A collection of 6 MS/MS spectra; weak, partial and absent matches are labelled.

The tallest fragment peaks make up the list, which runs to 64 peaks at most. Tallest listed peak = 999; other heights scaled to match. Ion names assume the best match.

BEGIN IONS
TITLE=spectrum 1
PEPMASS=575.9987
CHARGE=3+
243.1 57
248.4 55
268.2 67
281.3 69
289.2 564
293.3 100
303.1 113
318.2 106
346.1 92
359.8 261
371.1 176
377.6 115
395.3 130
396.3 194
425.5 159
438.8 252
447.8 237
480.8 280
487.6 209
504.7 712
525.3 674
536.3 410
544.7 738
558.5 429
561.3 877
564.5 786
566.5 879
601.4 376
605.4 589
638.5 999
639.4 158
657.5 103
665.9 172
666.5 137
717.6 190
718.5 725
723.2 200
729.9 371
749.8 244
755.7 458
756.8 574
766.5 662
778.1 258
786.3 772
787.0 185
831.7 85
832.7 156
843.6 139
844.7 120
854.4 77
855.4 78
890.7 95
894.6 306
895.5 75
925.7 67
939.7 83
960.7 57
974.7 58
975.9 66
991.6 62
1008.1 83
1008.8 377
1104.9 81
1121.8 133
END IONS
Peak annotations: 268.2 [y2], 396.3 [y3], 525.3 [y4], 638.5 [y5], 766.5 [y6], 894.6 [y7], 447.8 [y7++], 1008.8 [y8], 504.7 [y8++], 1121.8 [y9], 561.3 [y9++], 281.3 [b3], 395.3 [b4], 605.4 [b6], 718.5 [b7], 359.8 [b7++], 832.7 [b8], 960.7 [b9], 480.8 [b9++], 544.7 [b10++], 601.4 [b11++], 665.9 [b12++], 729.9 [b13++], 786.3 [b14++], 991.6 [y8-NH3], 639.4 [y5 iso1], 895.5 [y7 iso1]
Suggested sequence: SGK(+8.01)NPIINQQIEQLK(+8.01) (99%)

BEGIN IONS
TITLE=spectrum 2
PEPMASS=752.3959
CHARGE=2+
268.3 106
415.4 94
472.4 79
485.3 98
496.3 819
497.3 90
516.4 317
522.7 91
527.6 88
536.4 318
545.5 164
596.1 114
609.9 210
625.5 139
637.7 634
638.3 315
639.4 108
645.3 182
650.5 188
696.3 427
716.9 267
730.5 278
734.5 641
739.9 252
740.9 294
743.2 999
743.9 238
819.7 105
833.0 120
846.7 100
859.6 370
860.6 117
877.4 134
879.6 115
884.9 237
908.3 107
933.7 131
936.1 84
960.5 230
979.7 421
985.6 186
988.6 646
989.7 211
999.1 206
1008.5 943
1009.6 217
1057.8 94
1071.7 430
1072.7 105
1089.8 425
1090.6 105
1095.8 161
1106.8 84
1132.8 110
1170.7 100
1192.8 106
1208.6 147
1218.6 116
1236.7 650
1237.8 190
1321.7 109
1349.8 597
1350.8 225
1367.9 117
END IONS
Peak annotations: 268.3 [y2], 415.4 [y3], 516.4 [y4], 645.3 [y5], 879.6 [y7], 1008.5 [y8], 496.3 [b4], 625.5 [b5], 696.3 [b6], 859.6 [b7], 988.6 [b8], 1089.8 [b9], 545.5 [b9++], 1236.7 [b10], 1349.8 [b11], 1218.6 [b10-H2O], 743.2 [precursor-H2O++], 497.3 [b4 iso1], 860.6 [b7 iso1], 989.7 [b8 iso1], 1009.6 [y8 iso1], 1090.6 [b9 iso1], 1237.8 [b10 iso1], 1350.8 [b11 iso1]
Suggested sequence: R(+10.01)ITDEAYETFLK(+8.01) (99%)

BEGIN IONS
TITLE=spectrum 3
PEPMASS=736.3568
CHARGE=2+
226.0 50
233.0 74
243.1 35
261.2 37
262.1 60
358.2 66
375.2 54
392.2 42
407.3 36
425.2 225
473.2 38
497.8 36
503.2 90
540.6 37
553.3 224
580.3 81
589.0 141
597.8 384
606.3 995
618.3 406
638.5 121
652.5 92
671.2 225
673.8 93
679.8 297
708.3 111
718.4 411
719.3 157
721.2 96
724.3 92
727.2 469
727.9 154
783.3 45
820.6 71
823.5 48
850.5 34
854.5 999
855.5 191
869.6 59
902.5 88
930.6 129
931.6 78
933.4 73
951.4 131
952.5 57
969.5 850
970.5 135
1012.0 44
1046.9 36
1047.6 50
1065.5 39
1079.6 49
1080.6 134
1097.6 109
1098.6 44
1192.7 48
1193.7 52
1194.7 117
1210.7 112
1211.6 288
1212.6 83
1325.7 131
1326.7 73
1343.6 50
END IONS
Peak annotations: 262.1 [y2], 425.2 [y3], 553.3 [y4], 652.5 [y5], 854.5 [y7], 969.5 [y8], 1097.6 [y9], 1211.6 [y10], 606.3 [y10++], 679.8 [y11++], 261.2 [b2], 375.2 [b3], 503.2 [b4], 618.3 [b5], 1047.6 [b9], 1210.7 [b10], 1325.7 [b11], 407.3 [y3-H2O], 951.4 [y8-H2O], 1079.6 [y9-H2O], 1080.6 [y9-NH3], 243.1 [b2-H2O], 358.2 [b3-NH3], 902.5 [b8-NH3], 1192.7 [b10-H2O], 727.2 [precursor-H2O++], 855.5 [y7 iso1], 970.5 [y8 iso1], 1098.6 [y9 iso1], 1212.6 [y10 iso1], 1326.7 [b11 iso1]
Suggested sequence: LFNQN(+0.98)DSVKYDK (99%)

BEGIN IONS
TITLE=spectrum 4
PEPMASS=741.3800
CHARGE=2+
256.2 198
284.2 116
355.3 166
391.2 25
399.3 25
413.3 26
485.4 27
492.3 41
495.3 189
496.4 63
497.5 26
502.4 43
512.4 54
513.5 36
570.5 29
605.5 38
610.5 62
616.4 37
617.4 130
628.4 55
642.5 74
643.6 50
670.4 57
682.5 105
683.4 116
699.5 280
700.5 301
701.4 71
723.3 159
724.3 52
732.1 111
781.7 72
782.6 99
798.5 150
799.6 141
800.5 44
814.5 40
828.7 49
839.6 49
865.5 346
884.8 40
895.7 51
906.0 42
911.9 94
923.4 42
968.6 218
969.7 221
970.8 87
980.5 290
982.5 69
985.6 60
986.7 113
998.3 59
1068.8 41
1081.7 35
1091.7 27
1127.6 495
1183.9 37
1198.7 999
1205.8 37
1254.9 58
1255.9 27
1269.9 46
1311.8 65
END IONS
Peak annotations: 391.2 [y3], 492.3 [y4], 605.5 [y5], 865.5 [y7], 980.5 [y8], 1127.6 [y9], 1198.7 [y10], 1311.8 [y11], 284.2 [b2], 355.3 [b3], 502.4 [b4], 617.4 [b5], 1091.7 [b9], 485.4 [b4-NH3], 256.2 [a2]
Suggested sequence: (+57.02)-ILAFDPYLTDEK (85%)

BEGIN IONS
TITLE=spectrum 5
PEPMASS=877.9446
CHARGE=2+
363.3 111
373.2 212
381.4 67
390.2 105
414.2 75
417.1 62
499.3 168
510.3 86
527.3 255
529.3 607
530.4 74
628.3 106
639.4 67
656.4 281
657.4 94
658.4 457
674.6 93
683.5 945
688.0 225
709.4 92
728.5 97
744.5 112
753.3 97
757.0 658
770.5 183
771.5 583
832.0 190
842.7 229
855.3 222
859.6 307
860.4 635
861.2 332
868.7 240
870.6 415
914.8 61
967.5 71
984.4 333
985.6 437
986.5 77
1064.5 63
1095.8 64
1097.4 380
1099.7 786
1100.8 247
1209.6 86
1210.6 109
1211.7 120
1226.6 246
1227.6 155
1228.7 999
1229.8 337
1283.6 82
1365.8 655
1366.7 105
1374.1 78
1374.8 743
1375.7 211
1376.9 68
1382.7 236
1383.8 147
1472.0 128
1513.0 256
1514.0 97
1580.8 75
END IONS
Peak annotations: 529.3 [y5], 658.4 [y6], 771.5 [y7], 870.6 [y8], 985.6 [y9], 1099.7 [y10], 1228.7 [y11], 1365.8 [y12], 683.5 [y12++], 1513.0 [y13], 757.0 [y13++], 390.2 [b3], 527.3 [b4], 656.4 [b5], 770.5 [b6], 984.4 [b8], 1097.4 [b9], 1226.6 [b10], 1283.6 [b11], 1382.7 [b12], 1580.8 [b14], 1210.6 [y11-H2O], 1211.7 [y11-NH3], 674.6 [y12-H2O++], 510.3 [b4-NH3], 639.4 [b5-NH3], 753.3 [b6-NH3], 967.5 [b8-NH3], 1209.6 [b10-NH3], 499.3 [a4], 628.3 [a5], 373.2 [b3-NH3 or y3], 530.4 [y5 iso1], 657.4 [b5 iso1], 986.5 [y9 iso1], 1100.8 [y10 iso1], 1227.6 [b10 iso1], 1229.8 [y11 iso1], 1366.7 [y12 iso1], 1383.8 [b12 iso1], 1514.0 [y13 iso1]
Suggested sequence: (+57.02)-GQFHENDVIEGVVVR (70%)

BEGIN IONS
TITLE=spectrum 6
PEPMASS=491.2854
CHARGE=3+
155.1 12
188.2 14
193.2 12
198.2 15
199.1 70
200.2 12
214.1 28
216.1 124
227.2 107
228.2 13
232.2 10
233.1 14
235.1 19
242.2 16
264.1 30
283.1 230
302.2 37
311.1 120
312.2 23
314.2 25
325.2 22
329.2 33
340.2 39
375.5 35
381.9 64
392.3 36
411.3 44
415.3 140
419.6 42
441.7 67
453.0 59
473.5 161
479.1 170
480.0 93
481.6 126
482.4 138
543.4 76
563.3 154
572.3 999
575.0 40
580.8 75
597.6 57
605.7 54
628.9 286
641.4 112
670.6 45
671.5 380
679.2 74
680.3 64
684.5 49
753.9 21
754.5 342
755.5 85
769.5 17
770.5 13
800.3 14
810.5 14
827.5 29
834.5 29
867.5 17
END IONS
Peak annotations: 411.3 [y3], 572.3 [y9++], 628.9 [y10++], 216.1 [b2], 329.2 [b3], 563.3 [b5], 199.1 [b2-NH3], 311.1 [b3-H2O]
Suggested sequence: NTIPHTFLHLIR(+10.01) (70%)

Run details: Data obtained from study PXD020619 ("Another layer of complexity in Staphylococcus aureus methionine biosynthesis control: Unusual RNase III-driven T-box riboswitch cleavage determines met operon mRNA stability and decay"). The specimen is from Staphylococcus aureus subsp. aureus str. Newman. enzyme=trypsin. Fragment m/z values are accurate only to about 0.5.